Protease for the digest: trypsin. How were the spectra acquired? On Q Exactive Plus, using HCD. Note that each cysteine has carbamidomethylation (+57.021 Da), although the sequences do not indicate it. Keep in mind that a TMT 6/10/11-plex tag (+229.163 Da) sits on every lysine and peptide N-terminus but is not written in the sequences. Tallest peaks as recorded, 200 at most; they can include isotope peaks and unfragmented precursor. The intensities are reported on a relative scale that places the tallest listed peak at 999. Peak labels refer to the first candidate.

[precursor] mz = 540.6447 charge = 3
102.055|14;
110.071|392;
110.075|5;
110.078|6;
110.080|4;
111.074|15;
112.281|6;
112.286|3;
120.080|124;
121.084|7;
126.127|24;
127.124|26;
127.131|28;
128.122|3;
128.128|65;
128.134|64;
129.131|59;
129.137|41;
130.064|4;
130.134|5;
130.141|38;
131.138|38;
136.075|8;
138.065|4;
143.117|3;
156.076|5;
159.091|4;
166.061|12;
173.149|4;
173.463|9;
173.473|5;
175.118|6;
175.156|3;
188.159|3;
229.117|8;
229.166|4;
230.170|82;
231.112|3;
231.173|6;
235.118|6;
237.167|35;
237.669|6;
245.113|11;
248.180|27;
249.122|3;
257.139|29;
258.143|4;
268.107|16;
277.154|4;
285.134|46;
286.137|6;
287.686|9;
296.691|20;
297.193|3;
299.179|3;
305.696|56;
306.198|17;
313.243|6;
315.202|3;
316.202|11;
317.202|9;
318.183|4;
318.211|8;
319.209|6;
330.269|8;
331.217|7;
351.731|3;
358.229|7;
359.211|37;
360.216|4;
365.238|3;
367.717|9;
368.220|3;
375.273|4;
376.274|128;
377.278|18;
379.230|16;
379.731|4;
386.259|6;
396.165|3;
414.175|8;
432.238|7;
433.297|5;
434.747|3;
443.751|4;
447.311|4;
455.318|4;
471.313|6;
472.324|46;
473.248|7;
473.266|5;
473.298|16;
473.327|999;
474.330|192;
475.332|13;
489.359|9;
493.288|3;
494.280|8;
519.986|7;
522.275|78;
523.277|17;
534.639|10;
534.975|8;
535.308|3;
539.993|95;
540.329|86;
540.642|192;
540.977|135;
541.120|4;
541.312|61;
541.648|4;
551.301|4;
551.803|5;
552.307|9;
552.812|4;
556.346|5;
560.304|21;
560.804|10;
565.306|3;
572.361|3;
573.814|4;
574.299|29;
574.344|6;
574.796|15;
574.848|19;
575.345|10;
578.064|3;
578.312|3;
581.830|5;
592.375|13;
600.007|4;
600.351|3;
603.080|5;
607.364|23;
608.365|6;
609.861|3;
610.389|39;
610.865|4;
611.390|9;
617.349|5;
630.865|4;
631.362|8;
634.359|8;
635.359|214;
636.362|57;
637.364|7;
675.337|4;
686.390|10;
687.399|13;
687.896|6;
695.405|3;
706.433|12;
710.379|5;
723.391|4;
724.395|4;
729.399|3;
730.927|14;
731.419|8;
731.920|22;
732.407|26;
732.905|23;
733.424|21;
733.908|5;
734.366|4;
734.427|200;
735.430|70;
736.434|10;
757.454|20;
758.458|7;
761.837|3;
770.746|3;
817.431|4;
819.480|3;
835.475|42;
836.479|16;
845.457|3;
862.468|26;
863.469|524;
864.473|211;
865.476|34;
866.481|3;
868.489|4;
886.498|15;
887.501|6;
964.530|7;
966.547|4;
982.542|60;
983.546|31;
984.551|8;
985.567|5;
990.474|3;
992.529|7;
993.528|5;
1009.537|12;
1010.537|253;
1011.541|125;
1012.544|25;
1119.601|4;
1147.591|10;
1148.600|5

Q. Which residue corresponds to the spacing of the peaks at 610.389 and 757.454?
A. A residue mass of 147.068, that of phenylalanine (F), matches the observed gap of 147.065.

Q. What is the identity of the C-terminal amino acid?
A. Lysine [K].

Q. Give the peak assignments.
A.
immonium E 102.055
immonium H 110.071
immonium F 120.080
immonium F isotope 121.084
tag reporter 126.127
tag reporter 127.124
tag reporter 127.131
tag reporter 128.122
tag reporter 128.128
tag reporter 128.134
tag reporter 129.131
tag reporter 129.137
tag reporter 130.134
tag reporter 130.141
tag reporter 131.138
immonium Y 136.075
int VE 229.117
whole tag 230.170
whole tag isotope 231.173
int HP 235.118
y(2)^2+ 237.167
y(2)^2+ isotope 237.669
int FH-CO 257.139
int FH-CO isotope 258.143
int YL 277.154
int FH 285.134
int FH isotope 286.137
y(3)^2+ 305.696
y(3)^2+ isotope 306.198
a(1) 331.217
b(1) 359.211
b(1) isotope 360.216
y(1) 376.274
y(1) isotope 377.278
y(4)^2+ 379.230
y(4)^2+ isotope 379.731
int EFH-H2O 396.165
int EFH 414.175
y(5)-H2O^2+ 434.747
y(5)^2+ 443.751
y(2)-H2O 455.318
y(2) 473.327
y(2) isotope 474.330
y(2) 2nd isotope 475.332
y(6)^2+ 493.288
a(2) 494.280
b(2) 522.275
b(2) isotope 523.277
precursor-H2O^3+ 534.639
precursor-H2O^3+ isotope 534.975
precursor-H2O^3+ 2nd isotope 535.308
precursor^3+ 540.642
precursor^3+ isotope 540.977
precursor^3+ 2nd isotope 541.312
precursor^3+ 3rd isotope 541.648
b(7)^2+ 574.299
b(7)^2+ isotope 574.796
y(3)-H2O 592.375
a(3) 607.364
a(3) isotope 608.365
y(3) 610.389
y(3) isotope 611.390
b(3)-H2O 617.349
y(8)^2+ 631.362
b(3) 635.359
b(3) isotope 636.362
b(3) 2nd isotope 637.364
a(4) 706.433
b(4) 734.427
b(4) isotope 735.430
b(4) 2nd isotope 736.434
y(4) 757.454
y(4) isotope 758.458
a(5) 835.475
a(5) isotope 836.479
b(5)-H2O 845.457
b(5) 863.469
b(5) isotope 864.473
b(5) 2nd isotope 865.476
b(5) 3rd isotope 866.481
y(5)-H2O 868.489
y(5) 886.498
y(5) isotope 887.501
a(6) 982.542
a(6) isotope 983.546
a(6) 2nd isotope 984.551
y(6) 985.567
b(6)-H2O 992.529
b(6)-H2O isotope 993.528
b(6) 1010.537
b(6) isotope 1011.541
b(6) 2nd isotope 1012.544
a(7) 1119.601
b(7) 1147.591
b(7) isotope 1148.600

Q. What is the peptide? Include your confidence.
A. EYLVEFHPK [near certain, 99%]